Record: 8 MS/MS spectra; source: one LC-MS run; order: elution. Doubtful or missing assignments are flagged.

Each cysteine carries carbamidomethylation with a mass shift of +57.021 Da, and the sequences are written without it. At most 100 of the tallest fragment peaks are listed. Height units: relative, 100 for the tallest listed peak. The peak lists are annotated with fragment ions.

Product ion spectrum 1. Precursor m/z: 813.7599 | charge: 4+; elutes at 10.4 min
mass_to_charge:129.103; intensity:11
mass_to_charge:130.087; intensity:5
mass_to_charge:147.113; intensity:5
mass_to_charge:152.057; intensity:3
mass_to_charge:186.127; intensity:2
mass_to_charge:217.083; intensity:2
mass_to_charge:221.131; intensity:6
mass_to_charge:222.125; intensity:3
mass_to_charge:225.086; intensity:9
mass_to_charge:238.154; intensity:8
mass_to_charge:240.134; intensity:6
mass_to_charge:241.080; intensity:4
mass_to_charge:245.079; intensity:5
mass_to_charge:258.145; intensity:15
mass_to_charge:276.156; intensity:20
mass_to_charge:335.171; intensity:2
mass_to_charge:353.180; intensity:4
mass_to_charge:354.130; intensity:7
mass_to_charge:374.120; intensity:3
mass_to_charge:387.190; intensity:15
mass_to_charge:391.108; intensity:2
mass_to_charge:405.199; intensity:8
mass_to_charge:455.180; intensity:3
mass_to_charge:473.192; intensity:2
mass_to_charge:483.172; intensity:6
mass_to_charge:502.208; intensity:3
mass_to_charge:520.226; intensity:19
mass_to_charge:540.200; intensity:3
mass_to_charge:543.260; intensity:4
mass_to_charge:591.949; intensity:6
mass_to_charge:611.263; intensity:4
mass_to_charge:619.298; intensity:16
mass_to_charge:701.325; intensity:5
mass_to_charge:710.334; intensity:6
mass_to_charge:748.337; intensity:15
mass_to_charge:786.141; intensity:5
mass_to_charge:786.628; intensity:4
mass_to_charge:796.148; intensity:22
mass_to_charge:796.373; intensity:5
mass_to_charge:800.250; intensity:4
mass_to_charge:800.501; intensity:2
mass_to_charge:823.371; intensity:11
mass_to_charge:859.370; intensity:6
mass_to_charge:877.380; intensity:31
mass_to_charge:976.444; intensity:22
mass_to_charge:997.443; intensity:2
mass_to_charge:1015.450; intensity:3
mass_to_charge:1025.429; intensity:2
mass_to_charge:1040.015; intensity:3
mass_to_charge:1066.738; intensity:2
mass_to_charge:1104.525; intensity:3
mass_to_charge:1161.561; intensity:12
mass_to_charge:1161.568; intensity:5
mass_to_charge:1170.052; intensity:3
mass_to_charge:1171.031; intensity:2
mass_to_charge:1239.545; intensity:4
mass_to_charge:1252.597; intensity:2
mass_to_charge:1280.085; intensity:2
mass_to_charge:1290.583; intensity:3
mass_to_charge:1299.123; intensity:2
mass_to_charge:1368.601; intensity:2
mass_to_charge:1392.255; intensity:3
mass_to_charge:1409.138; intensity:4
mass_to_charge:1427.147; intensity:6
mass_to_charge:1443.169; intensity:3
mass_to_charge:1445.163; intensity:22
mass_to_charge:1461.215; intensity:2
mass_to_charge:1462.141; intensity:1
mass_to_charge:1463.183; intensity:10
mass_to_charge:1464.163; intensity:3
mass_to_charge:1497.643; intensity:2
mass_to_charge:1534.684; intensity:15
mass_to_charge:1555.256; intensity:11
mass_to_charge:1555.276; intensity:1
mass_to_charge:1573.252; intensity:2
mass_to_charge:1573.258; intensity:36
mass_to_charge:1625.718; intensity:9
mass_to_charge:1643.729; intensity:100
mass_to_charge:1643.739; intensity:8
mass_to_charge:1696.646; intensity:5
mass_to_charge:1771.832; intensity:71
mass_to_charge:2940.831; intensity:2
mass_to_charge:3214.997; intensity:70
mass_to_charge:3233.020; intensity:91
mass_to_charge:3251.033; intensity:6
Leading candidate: no confident match

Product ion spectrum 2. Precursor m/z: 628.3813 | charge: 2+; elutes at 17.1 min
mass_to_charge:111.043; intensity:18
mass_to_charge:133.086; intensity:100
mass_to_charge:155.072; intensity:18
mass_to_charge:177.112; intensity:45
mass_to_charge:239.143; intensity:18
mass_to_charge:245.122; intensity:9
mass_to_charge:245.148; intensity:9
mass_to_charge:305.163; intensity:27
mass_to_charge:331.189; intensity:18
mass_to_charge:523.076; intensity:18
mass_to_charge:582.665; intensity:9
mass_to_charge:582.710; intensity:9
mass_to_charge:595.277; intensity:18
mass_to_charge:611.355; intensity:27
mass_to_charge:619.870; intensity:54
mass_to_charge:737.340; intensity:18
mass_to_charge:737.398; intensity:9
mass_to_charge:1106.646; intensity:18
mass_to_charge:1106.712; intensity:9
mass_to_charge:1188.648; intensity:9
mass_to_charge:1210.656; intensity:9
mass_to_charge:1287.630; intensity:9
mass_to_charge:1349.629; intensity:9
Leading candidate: none found

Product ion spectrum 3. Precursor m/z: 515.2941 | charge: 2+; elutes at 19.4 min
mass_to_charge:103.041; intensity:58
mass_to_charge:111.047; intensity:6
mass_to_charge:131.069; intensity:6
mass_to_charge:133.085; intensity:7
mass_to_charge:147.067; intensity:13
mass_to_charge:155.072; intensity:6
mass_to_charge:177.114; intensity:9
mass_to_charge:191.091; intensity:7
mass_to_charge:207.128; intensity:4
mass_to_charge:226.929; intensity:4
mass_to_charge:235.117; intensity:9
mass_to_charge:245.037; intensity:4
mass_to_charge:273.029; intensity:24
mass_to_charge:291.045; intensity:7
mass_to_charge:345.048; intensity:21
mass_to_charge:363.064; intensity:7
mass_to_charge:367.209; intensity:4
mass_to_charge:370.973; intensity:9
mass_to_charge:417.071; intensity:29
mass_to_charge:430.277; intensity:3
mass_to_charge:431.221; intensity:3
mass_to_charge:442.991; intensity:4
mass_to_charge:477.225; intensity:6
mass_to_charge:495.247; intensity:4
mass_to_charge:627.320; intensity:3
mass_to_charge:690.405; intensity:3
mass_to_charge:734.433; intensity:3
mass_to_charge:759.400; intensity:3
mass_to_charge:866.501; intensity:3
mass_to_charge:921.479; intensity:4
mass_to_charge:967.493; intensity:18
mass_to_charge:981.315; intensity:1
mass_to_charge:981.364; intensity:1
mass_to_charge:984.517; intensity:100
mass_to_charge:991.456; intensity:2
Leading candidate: no peptide assigned

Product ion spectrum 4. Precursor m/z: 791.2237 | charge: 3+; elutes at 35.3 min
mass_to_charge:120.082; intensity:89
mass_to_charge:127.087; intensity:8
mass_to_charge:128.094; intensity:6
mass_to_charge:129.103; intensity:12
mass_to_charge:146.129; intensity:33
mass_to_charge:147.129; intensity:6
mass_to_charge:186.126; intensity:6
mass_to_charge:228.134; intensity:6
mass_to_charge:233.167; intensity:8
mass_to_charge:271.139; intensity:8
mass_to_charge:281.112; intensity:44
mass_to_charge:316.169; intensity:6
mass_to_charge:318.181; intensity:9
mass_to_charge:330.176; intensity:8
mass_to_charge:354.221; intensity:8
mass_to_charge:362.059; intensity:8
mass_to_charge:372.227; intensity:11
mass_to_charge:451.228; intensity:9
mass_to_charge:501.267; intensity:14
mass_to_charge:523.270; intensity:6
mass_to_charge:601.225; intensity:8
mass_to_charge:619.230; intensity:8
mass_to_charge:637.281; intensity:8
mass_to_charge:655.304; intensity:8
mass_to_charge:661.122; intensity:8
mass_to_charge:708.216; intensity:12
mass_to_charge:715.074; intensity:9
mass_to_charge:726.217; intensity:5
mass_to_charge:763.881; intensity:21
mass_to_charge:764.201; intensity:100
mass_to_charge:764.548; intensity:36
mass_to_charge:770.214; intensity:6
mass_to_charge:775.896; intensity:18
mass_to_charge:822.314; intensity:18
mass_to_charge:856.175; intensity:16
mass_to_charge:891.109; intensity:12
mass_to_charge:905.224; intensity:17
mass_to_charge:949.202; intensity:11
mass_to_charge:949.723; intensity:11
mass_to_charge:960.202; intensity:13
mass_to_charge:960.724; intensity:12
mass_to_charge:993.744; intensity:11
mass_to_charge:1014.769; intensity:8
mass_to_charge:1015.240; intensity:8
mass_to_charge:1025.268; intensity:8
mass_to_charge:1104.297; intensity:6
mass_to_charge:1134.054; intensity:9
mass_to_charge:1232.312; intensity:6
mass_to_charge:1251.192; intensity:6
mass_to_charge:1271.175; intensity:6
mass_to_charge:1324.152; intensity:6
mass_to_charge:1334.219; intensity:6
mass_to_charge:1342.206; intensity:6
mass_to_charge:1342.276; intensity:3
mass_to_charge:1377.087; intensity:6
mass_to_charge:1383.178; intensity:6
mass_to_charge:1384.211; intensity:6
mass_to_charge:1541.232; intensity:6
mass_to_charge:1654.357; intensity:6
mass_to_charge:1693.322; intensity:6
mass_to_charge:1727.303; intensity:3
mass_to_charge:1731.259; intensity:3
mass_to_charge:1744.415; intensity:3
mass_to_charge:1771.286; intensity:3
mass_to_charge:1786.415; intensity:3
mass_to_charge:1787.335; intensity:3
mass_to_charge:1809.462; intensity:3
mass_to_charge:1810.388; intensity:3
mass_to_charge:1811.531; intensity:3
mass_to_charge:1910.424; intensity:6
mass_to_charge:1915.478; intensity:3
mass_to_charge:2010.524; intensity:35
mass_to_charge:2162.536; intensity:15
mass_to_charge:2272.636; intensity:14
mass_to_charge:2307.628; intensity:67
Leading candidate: no reliable match

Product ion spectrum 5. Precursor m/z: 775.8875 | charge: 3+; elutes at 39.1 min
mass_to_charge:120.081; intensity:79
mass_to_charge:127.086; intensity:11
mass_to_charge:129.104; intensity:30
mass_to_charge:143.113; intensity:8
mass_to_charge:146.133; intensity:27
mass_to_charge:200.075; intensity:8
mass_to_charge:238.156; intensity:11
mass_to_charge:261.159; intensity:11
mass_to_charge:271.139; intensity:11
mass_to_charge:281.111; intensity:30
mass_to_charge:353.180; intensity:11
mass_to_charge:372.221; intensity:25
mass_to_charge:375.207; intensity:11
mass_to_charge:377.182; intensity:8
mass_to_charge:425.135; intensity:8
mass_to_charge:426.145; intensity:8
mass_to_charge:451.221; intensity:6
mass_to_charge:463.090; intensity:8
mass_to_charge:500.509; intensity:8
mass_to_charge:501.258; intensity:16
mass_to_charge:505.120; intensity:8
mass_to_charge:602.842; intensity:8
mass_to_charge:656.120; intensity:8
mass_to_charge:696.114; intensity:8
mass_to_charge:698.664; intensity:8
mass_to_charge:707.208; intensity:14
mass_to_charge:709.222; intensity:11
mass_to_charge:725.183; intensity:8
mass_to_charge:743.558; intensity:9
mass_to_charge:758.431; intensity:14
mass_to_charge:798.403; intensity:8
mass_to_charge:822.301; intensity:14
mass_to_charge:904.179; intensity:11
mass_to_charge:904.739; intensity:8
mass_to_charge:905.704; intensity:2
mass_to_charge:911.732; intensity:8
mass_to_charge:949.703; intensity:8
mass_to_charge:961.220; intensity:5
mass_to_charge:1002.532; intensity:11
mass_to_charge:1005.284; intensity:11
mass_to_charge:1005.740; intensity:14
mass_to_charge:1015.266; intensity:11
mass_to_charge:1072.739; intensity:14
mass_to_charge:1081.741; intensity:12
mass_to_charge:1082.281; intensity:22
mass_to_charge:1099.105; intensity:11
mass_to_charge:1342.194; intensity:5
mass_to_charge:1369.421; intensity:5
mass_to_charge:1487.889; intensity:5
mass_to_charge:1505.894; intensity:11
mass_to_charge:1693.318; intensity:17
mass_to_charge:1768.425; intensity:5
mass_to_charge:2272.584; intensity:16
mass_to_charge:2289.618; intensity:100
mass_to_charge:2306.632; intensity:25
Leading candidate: unidentified

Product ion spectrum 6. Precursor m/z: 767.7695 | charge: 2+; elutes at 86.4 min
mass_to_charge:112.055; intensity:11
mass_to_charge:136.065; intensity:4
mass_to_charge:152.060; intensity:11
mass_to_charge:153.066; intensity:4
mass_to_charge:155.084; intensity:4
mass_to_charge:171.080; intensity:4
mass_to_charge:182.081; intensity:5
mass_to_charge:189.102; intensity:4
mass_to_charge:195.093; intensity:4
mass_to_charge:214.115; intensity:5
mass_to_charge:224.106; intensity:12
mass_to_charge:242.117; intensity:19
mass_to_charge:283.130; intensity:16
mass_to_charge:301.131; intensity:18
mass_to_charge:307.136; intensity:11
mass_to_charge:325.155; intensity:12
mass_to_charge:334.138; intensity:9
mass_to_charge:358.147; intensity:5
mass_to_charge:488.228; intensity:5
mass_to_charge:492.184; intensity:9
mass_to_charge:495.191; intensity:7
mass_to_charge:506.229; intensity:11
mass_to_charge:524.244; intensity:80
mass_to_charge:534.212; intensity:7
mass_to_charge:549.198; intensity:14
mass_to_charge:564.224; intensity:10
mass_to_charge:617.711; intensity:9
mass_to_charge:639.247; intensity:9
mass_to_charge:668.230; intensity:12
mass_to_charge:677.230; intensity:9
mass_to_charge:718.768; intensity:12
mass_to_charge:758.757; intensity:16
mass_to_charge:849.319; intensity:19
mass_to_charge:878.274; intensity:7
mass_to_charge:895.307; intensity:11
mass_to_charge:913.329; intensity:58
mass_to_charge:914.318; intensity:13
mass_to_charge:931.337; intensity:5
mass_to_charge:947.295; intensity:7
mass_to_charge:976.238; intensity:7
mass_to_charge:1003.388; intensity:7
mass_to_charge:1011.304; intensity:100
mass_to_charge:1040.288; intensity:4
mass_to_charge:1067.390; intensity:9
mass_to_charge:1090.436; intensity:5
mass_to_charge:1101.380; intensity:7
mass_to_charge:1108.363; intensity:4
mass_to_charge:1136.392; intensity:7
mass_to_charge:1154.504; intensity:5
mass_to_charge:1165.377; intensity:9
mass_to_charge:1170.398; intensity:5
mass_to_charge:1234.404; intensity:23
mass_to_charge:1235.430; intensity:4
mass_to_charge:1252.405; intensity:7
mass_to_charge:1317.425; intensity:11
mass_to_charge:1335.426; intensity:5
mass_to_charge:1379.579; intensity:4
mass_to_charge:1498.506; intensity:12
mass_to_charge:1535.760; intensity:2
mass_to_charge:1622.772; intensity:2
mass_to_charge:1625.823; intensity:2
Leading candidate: no reliable match

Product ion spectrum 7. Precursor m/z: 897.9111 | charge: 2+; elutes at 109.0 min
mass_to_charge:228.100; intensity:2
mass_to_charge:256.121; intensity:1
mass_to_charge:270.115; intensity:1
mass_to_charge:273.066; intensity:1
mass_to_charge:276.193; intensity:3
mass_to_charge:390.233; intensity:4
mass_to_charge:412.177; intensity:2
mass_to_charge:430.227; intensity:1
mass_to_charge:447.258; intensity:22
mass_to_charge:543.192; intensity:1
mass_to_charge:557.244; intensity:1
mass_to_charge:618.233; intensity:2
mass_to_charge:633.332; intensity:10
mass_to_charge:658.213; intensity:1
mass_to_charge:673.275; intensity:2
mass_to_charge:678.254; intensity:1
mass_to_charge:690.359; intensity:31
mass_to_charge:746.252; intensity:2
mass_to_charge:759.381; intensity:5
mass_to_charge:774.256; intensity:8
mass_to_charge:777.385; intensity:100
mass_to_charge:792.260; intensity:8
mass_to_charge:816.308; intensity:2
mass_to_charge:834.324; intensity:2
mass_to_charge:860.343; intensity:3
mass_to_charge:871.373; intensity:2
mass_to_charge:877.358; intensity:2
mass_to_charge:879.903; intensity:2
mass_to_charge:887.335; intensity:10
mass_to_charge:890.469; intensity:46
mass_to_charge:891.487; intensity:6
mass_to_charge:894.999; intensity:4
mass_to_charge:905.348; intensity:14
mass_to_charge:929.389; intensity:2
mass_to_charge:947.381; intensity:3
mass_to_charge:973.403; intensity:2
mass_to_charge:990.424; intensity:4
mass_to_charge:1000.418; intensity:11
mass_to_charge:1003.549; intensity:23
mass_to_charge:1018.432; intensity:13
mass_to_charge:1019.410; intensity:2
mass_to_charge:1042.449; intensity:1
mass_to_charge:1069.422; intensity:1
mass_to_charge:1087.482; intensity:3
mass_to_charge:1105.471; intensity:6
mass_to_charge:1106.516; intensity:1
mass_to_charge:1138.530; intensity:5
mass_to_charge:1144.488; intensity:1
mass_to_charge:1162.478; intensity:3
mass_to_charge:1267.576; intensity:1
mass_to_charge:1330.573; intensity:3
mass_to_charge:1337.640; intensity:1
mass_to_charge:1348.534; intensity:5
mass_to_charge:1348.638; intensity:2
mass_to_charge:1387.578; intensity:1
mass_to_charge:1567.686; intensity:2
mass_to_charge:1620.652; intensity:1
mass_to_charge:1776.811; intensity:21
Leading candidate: unassigned

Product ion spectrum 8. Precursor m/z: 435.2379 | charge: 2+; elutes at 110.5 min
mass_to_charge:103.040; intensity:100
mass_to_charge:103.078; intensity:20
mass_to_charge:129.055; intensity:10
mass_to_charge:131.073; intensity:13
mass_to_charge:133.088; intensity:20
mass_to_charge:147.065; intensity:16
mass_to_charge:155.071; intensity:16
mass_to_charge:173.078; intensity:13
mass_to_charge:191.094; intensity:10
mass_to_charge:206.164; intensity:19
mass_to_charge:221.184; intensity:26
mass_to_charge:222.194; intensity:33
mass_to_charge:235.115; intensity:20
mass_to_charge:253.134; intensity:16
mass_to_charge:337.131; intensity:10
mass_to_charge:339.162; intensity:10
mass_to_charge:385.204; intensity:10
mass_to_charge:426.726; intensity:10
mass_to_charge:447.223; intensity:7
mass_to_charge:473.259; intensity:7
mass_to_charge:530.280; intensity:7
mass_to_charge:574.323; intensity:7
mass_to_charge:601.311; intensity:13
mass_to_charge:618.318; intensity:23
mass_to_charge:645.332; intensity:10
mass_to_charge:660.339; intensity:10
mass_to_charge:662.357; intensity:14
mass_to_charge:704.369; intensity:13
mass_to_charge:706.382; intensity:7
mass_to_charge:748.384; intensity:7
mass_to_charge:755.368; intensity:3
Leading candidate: unidentified

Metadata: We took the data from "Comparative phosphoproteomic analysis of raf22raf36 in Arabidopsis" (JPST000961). Species: Arabidopsis thaliana. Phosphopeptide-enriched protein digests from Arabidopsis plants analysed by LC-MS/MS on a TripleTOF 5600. The digest was prepared with trypsin. The instrument in this experiment was TripleTOF 5600.